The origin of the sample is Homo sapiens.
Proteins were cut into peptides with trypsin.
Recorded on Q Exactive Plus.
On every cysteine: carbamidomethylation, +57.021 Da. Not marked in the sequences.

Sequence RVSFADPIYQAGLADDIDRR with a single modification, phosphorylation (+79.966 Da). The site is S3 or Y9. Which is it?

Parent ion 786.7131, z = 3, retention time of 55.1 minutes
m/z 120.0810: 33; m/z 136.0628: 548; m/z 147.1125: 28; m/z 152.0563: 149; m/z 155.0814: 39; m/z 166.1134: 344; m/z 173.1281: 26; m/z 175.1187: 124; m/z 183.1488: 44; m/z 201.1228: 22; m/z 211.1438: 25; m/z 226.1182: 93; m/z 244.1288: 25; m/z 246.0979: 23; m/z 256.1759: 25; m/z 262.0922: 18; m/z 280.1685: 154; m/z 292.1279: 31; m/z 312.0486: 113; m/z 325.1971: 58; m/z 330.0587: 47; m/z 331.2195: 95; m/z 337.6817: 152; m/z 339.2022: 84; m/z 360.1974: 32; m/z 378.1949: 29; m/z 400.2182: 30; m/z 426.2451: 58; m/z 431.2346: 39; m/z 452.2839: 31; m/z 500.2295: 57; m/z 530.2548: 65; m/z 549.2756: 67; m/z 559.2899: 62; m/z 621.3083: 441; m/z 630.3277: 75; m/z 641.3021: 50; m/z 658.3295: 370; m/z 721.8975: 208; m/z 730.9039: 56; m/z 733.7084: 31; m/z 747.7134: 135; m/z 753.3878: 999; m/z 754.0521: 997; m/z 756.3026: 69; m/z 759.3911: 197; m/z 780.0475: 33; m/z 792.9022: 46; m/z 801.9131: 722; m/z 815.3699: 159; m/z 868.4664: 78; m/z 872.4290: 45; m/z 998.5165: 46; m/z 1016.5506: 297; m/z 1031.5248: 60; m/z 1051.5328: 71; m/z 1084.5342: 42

y13++ at 753.3878, b6 at 756.3026 and y14++ at 801.9131 can be matched with the modification on S3, but not with it on Y9. The modified site is S3, giving RVS[+79.9663]FADPIYQAGLADDIDRR.

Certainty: 99%
Matched peaks:
  166.1134 y2++
  175.1187 y1
  183.1488 PI-CO internal
  211.1438 PI internal
  256.1759 b2
  280.1685 y4++
  292.1279 YQ internal
  325.1971 b3-H3PO4
  331.2195 y2
  337.6817 y5++
  378.1949 b7-H3PO4++
  630.3277 PIYQAG internal
  658.3295 b6-H3PO4
  753.3878 y13++
  754.0521 prec-H3PO4+++
  756.3026 b6
  792.9022 y14-H2O++
  801.9131 y14++
  868.4664 b8-H3PO4
  1031.5248 b9-H3PO4
  1084.5342 y10-NH3